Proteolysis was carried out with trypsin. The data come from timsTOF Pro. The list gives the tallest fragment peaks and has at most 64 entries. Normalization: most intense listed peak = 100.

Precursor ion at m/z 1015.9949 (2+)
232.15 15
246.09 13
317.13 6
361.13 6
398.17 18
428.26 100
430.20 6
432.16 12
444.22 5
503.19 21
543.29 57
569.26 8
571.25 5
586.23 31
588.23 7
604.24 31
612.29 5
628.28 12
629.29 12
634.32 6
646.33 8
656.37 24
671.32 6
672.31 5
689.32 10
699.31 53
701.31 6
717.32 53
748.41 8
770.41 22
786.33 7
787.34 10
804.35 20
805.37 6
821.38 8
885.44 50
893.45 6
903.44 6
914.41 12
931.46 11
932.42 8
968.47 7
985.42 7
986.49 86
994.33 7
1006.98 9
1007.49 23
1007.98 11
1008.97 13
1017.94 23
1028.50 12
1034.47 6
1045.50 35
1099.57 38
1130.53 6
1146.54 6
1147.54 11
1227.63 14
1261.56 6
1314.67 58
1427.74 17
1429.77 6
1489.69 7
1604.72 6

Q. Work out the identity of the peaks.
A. y4 428.26 | y5 +D 543.29 | y6 +I 656.37 | y7 +N 770.41 | y8 +N[Deamidated] 885.44 | y9 +T 986.49 | y10 +I 1099.57 | y11 +Q 1227.63 | y12 +S 1314.67 | y13 +L 1427.74 | y17(2+) 893.45 | b2 +AC[Propionamide] 246.09 | b3 +A 317.13 | b4 +D 432.16 | b5 +A 503.19 | b6 +T 604.24 | b7 +L 717.32 | b8 +S 804.35 | b9 +Q 932.42 | b10 +I 1045.50 | b11 +T 1146.54 | b12 +N[Deamidated] 1261.56 | y9-18 968.47 | b6-18 586.23 | b7-18 699.31 | b8-18 786.33 | b9-18 914.41 | precursor-18(2+) 1006.98 | precursor-17(2+) 1007.49

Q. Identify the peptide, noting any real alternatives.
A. AC[Propionamide]ADATLSQITN[Deamidated]NIDPVGR - fairly confident

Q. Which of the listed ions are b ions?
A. b2, b3, b4, b5, b6, b7, b8, b9, b10, b11 and b12.